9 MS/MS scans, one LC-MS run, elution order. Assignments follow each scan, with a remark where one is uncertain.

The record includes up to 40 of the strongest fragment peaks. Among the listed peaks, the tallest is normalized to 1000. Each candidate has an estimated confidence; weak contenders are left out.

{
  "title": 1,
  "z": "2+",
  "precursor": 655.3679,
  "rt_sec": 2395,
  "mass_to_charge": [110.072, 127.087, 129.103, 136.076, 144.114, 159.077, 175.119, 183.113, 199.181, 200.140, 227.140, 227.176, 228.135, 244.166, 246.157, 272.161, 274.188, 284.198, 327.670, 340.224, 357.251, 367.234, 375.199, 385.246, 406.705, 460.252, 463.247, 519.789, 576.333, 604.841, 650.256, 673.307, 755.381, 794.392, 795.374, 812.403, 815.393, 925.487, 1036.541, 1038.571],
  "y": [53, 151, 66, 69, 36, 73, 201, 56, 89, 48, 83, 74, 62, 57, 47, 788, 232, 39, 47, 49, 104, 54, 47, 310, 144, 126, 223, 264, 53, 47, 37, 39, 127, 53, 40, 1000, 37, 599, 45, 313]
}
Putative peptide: TGILIGTH(cam)GEVR, likely
Matched peaks:
y1 175.119
y2 274.188
y4 460.252
y6 755.381
y7 812.403
y7^2 406.705
y8 925.487
y8^2 463.247
y9 1038.571
y9^2 519.789
y10^2 576.333
y11^2 604.841
b2 159.077
b3 272.161
b4 385.246
b10 1036.541
y7-18 794.392
y7-17 795.374
b4-18 367.234
a3 244.166
a4 357.251
int IL-28 199.181
int IL 227.176
int GIL 284.198
H immonium 110.072

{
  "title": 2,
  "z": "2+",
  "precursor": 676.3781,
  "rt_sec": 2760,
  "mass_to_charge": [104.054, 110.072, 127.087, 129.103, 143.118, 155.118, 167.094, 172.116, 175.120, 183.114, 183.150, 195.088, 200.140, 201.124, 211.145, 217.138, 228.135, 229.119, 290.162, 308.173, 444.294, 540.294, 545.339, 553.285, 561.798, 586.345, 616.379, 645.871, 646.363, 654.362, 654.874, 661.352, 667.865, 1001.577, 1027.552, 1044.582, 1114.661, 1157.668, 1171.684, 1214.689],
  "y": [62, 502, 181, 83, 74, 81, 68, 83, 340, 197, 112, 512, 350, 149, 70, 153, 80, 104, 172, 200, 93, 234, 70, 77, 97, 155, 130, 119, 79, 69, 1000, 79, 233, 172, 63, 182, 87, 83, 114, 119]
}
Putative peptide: HGIGGE(cam)KASVLAR, possible; or HGIGGEK(cam)ASVLAR, unlikely
Matched peaks, assuming the first:
y1 175.120
y5 545.339
y6 616.379
y10 1044.582
y11 1157.668
y12 1214.689
b2 195.088
b3 308.173
y10-17 1027.552
b3-18 290.162
a2 167.094
p-17^2 667.865
int GIG 228.135
H immonium 110.072

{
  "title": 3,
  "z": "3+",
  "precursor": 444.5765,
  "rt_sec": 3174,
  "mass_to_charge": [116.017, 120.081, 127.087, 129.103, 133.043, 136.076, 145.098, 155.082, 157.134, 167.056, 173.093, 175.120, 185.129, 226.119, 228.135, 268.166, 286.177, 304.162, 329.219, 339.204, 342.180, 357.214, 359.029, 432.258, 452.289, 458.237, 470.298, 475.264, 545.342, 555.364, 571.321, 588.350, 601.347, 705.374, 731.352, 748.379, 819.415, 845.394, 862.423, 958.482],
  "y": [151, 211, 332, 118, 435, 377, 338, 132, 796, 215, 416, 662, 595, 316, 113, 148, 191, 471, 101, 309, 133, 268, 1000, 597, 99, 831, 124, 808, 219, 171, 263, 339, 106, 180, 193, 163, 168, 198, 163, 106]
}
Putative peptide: IATALNC(cam)LK(carb)ER, probable
Bonds covered: 9 of 10; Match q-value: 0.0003
Matched peaks:
y1 175.120
y2 304.162
y3 475.264
y4 588.350
y5 748.379
y6 862.423
b2 185.129
b3 286.177
b4 357.214
b5 470.298
y3-17 458.237
y4-17 571.321
y5-17 731.352
y6-17 845.394
y7-17 958.482
b3-18 268.166
b4-18 339.204
b5-18 452.289
a2 157.134
a4 329.219
int AT-28 145.098
int AT-18 155.082
int AT 173.093
int LN 228.135
C(cam) immonium 133.043

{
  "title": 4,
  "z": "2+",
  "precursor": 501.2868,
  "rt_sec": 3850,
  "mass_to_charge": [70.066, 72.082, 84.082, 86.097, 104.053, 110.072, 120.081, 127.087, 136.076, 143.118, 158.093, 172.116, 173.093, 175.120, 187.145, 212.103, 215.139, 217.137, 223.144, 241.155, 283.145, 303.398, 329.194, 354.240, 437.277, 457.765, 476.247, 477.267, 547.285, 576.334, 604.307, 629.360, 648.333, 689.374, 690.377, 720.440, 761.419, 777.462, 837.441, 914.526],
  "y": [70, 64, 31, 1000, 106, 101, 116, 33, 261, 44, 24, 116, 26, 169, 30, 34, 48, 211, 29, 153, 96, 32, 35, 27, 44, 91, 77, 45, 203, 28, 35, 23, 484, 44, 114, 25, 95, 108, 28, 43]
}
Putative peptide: (fo)-VLITAATER, probable
Bonds covered: 5 of 8; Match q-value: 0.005
Matched peaks:
y1 175.120
y4 476.247
y5 547.285
y6 648.333
y7 761.419
b2 241.155
b3 354.240
y1-17 158.093
b2-18 223.144
b4-18 437.277
int TA 173.093
int IT-28 187.145
int IT 215.139
V immonium 72.082
L/I immonium 86.097

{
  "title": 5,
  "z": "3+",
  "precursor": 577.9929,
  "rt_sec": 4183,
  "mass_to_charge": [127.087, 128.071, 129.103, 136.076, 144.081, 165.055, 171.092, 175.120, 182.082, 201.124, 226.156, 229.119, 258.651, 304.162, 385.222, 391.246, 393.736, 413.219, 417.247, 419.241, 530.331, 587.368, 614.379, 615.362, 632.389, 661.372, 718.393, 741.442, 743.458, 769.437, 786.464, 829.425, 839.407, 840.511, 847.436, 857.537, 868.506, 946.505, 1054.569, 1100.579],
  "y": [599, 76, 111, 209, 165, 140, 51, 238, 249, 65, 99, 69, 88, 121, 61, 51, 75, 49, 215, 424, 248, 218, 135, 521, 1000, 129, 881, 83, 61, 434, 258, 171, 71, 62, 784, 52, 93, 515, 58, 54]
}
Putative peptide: RVYPVK(carb)VEGMLIER, probable
Bonds covered: 11 of 13; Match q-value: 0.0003
Matched peaks:
y1 175.120
y2 304.162
y3 417.247
y4 530.331
y5 661.372
y6 718.393
y7 847.436
y8 946.505
b3 419.241
b4^2 258.651
b5 615.362
b6 786.464
b6^2 393.736
y7-18 829.425
y9-17 1100.579
b6-17 769.437
b6-17^2 385.222
b7-17 868.506
b9-17 1054.569
a3 391.246
a5 587.368
int VE-28 201.124
int VE 229.119
Y immonium 136.076

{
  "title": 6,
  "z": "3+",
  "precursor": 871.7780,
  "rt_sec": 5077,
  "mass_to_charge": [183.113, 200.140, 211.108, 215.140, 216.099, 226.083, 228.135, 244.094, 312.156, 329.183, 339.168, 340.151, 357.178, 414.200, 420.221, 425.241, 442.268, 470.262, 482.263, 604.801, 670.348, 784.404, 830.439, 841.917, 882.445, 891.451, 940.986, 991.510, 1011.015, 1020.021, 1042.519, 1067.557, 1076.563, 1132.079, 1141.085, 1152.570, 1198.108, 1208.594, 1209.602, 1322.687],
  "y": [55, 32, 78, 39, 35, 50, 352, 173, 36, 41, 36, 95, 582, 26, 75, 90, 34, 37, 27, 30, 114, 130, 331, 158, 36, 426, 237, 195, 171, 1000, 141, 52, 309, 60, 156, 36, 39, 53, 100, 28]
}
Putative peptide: INEIGTVVDLD(cam)LTMPDPIAESSAR, unlikely; or INEIGTVVD(cam)LDLTMPDPIAESSAR, unlikely; or INEIGTVVDLDLTM(cam)PDPIAESSAR, unlikely
Matched peaks, assuming the first:
y4 420.221
y8 830.439
y10 1042.519
b2 228.135
b3 357.178
b4 470.262
b2-17 211.108
b3-18 339.168
b3-17 340.151
b11-17 1209.602
b12-17 1322.687
a2 200.140
a3 329.183
a4 442.268
int NEIG 414.200

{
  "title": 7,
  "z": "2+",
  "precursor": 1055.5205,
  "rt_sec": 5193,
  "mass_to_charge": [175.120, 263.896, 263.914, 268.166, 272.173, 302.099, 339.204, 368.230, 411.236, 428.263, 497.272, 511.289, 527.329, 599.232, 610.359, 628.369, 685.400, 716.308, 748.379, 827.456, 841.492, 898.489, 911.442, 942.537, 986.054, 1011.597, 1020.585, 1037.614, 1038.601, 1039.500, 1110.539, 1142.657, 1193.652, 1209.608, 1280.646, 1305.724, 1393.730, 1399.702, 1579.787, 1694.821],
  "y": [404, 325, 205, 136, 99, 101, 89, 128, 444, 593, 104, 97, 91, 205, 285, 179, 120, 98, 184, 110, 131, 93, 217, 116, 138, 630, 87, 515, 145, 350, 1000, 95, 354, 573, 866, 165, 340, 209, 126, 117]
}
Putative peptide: VSVEDGEIAVAQYTQAMAAR picked at isotope +1, confident
Bonds covered: 10 of 19; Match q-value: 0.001
Matched peaks:
y1 175.120
y7 748.379
y8 911.442
y9 1039.500
y10 1110.539
y11 1209.608
y12 1280.646
y13 1393.730
y15 1579.787
y16 1694.821
b7 716.308
b3-18 268.166
int EDG 302.099

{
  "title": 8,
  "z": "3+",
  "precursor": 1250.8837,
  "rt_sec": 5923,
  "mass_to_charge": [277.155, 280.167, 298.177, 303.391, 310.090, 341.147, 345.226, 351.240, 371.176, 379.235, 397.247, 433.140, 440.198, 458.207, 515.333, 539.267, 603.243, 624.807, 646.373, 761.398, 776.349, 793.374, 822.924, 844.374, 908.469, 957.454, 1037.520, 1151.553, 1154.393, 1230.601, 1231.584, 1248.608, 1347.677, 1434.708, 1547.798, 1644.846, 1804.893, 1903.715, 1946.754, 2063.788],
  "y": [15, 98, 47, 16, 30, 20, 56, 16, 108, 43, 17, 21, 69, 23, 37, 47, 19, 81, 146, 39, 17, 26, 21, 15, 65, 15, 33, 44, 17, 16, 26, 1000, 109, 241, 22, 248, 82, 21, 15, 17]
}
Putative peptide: YLSE(cam)EKC(cam)TGC(cam)GSC(cam)EEVC(cam)PISVPNEFDMGIGLR, unlikely; or YLSEE(cam)KC(cam)TGC(cam)GSC(cam)EEVC(cam)PISVPNEFDMGIGLR, unlikely; or YLSEEKC(cam)TGC(cam)GSC(cam)E(cam)EVC(cam)PISVPNEFDMGIGLR, unlikely; or YLSEEKC(cam)TGC(cam)GSC(cam)EE(cam)VC(cam)PISVPNEFDMGIGLR, unlikely
Matched peaks, assuming the first:
y3 345.226
y5 515.333
y6 646.373
y7 761.398
y8 908.469
y9 1037.520
y10 1151.553
y11 1248.608
y11^2 624.807
y12 1347.677
y13 1434.708
y14 1547.798
y15 1644.846
y15^2 822.924
y16 1804.893
b2 277.155
b16 1946.754
y11-18 1230.601
y11-17 1231.584
int PIS-18 280.167
int PIS 298.177
int PNE 341.147
int C(cam)PI 371.176
int PISV 397.247
int C(cam)PIS 458.207
int PNEFD 603.243

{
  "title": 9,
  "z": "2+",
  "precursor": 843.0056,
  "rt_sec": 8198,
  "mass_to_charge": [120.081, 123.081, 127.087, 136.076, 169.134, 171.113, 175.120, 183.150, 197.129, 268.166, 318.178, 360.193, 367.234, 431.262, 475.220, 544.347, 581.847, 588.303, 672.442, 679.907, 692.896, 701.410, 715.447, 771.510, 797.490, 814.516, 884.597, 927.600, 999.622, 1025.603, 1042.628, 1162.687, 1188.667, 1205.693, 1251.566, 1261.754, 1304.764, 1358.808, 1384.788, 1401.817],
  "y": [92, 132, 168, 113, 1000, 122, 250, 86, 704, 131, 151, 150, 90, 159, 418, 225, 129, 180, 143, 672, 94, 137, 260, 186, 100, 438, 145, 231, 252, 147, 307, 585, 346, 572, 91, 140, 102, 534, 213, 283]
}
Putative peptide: LGIPVYDIVKLIE(cam)R, possible; or LGIPVYDIVK(cam)LIER, unlikely
Matched peaks, assuming the first:
y1 175.120
y5 715.447
y6 814.516
y7 927.600
y8 1042.628
y9 1205.693
y10 1304.764
y11 1401.817
y11^2 701.410
b2 171.113
y6-17 797.490
y8-17 1025.603
y9-17 1188.667
y11-17 1384.788
y11-17^2 692.896
int GIP 268.166
int PVY 360.193
int GIPV 367.234
int PVYD 475.220
int PVYDI 588.303
Y immonium 136.076

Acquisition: Organism: Methanococcus maripaludis. The study asks which genes and proteins of the methanogenic archaeon Methanococcus maripaludis respond to selenium supply. Five replicate cultures grown with selenite (culture 0) were serially passaged eight times in selenium-free medium (cultures 1 to 8), and the proteome and transcriptome of selenium-adequate and selenium-depleted cells were compared. Selenium sources and putative transporter mutants were further tested with a reporter strain. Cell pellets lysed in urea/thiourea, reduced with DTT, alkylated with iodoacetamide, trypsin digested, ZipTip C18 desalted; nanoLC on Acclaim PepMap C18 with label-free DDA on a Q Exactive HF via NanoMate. Sample details: strain: JJ (DSM 2067); genome: CP026606; material: cells; medium: McSe medium. Digest: trypsin. These are HCD spectra.